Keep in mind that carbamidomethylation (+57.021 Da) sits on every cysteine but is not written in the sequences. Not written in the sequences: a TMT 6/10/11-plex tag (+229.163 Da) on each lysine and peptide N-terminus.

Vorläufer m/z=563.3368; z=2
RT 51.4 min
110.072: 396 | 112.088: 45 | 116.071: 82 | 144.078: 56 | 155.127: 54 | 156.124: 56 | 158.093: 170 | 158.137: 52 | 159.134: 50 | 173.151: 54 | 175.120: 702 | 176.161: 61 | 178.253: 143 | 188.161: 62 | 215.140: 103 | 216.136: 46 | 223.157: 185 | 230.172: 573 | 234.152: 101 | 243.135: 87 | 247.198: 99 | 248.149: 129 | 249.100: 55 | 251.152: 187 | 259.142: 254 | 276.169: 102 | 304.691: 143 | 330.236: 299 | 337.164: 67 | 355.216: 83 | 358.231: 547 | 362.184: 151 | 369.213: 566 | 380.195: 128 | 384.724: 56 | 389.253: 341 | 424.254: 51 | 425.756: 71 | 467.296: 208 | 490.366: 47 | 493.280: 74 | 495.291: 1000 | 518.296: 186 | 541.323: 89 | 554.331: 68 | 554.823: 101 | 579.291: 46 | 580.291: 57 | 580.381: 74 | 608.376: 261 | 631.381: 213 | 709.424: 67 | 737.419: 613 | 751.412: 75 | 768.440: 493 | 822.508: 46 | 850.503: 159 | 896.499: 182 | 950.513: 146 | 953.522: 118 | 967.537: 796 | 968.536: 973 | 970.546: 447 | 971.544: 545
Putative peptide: QHIEITR
ID confidence: 0.99
Modifications: only the fixed ones | Molecular formula: C46[13C]4H85N14[15N]O14 | Calculated monoisotopic mass: 1124.6505 Da | Share of listed intensity explained: 64% | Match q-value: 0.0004 | From protein: Tryptophan--tRNA ligase (trpS, B8FS34) | Measured neutral mass: 1124.659 Da
What each peak is: 110.07 = immonium H | 112.09 = immonium R-NH3 | 158.09 = y1-NH3 | 175.12 = y1 | 215.14 = IT internal | 223.16 = HI-CO internal | 230.17 = whole tag | 243.14 = IE internal | 251.15 = HI internal | 259.14 = y2-NH3 | 276.17 = y2 | 330.24 = a1 | 358.23 = b1 | 362.18 = HIE-H2O internal | 369.21 = b4++ | 380.20 = HIE internal | 384.72 = y6++ | 389.25 = y3 | 425.76 = b5++ | 467.30 = a2 | 493.28 = HIEI internal | 495.29 = b2 | 518.30 = y4 | 554.33 = precursor-H2O++ | 554.82 = precursor-NH3++ | 580.38 = a3 | 608.38 = b3 | 631.38 = y5 | 709.42 = a4 | 737.42 = b4 | 751.41 = y6-NH3 | 768.44 = y6 | 822.51 = a5 | 850.50 = b5

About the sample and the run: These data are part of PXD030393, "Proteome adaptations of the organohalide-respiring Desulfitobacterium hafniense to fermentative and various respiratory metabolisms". The sample derives from Desulfitobacterium hafniense DCB-2. Experimental condition: strain: DCB-2; material: cells; extract: OFF-Gel peptide fraction; fraction: 09. Digested with trypsin. Measured on Orbitrap Fusion Lumos (HCD).